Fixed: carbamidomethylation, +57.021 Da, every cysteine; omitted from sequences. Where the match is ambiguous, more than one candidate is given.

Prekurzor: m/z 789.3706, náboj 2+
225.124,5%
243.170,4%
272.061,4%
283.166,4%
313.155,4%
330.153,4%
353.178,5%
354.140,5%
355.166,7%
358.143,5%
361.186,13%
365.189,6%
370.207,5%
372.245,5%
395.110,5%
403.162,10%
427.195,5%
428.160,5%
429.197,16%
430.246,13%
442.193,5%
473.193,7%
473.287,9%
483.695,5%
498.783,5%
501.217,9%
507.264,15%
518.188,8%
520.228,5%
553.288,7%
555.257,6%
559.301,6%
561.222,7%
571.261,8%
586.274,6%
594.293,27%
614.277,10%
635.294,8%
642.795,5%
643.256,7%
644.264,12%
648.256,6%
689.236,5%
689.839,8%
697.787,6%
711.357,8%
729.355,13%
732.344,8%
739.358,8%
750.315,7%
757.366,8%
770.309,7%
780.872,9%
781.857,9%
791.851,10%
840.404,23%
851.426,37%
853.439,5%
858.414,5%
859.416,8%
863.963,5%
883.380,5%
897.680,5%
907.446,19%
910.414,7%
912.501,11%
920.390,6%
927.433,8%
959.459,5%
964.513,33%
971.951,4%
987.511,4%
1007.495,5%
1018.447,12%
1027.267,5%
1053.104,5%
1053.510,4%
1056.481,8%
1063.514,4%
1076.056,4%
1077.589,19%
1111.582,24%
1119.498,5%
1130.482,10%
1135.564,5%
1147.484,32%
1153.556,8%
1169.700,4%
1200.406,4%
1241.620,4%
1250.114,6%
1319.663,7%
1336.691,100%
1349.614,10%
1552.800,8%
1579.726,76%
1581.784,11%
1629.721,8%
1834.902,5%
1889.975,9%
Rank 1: HQIQSYTCEIDAL 80%
Observed mass: 1576.727 Da
Matched peaks: 507.264 -> b(4)+; 594.293 -> b(5)+; 757.366 -> b(6)+; 858.414 -> b(7)+; 1018.447 -> b(8)+; 1147.484 -> b(9)+; 739.358 -> b(6)-H2O+; 840.404 -> b(7)-H2O+; 501.217 -> b(8)-NH3++; 1119.498 -> a(9)+

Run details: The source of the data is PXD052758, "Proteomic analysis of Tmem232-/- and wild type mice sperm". Organism(s): Mus musculus. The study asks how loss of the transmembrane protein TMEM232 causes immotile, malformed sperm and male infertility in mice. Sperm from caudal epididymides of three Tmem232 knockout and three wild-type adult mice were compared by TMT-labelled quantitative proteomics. Conditions of this sample: material: sperm from caudal epididymis; time: 8 weeks old; multiplexed genotypes: Tmem232 knockout and wild type. For digestion, trypsin was used. The instrument in this experiment was timsTOF Pro. Fragment m/z values are singly charged equivalents where a charge could be assigned, and as recorded otherwise.